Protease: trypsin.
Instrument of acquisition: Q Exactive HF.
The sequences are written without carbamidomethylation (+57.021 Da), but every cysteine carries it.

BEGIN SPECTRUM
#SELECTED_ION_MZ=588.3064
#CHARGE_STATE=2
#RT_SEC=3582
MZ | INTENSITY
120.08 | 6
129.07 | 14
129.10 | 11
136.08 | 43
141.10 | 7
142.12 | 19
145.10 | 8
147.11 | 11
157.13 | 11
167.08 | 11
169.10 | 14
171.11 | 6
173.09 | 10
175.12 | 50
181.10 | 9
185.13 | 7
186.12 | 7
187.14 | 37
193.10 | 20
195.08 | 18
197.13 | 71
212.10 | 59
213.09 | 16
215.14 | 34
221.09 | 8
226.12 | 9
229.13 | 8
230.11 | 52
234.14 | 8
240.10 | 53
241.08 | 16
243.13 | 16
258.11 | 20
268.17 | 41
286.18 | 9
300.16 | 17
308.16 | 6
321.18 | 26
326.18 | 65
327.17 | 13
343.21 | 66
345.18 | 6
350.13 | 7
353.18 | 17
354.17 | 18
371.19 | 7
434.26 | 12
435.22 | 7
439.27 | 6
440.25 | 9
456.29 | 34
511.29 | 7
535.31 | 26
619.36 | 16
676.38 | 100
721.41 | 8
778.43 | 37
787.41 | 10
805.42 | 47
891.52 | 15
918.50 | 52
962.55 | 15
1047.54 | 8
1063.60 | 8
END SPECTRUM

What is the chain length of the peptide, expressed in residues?
It has 10 residues.

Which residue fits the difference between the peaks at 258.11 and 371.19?
Delta = 113.08; match: leucine or isoleucine (L/I) (residue mass 113.08).

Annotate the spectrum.
175.12 is y1 +R, 343.21 is y3 +PA, 456.29 is y4 +L, 619.36 is y5 +Y, 676.38 is y6 +G, 805.42 is y7 +E, 918.50 is y8 +L, 1047.54 is y9 +E, 258.11 is b2 +QE, 371.19 is b3 +L, 229.13 is y2-NH3, 326.18 is y3-NH3, 439.27 is y4-NH3, 787.41 is y7-H2O, 240.10 is b2-H2O, 241.08 is b2-NH3, 353.18 is b3-H2O, 354.17 is b3-NH3, 230.11 is a2, 141.10 is int(PA-CO), 169.10 is int(PA), 193.10 is int(GY-CO), 221.09 is int(GY), 243.13 is int(EL), 300.16 is int(LEG), 350.13 is int(EGY), 136.08 is Imm-Y

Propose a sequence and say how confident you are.
1. QELEGYLPAR	99%
Probable second peptide in the scan: ITALGSVTISSK (2+, m/z 588.84): 147.11 is y1, 215.14 is b2, 234.14 is y2, 286.18 is b3, 321.18 is y3, 434.26 is y4, 535.31 is y5, 721.41 is y7, 778.43 is y8, 891.52 is y9, 962.55 is y10, 1063.60 is y11